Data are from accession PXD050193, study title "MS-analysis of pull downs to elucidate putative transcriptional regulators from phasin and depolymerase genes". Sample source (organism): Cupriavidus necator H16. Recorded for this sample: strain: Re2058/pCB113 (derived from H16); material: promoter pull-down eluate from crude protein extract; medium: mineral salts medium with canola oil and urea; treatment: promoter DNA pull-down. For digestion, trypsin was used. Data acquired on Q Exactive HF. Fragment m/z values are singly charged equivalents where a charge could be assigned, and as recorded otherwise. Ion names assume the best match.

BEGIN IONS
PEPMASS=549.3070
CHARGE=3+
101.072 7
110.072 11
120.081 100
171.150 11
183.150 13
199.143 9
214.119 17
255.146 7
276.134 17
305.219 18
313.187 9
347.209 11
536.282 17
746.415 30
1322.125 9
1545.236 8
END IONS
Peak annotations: 536.28 y4, 746.42 y6, 276.13 b3, 255.15 y2-NH3, 101.07 a2, 171.15 int(VV-CO), 199.14 int(VV), 214.12 int(VN), 313.19 int(VVN), 120.08 immonium F
Peptide call: AGFVVVNVNPLYTPR (0.60) or none of these (0.40)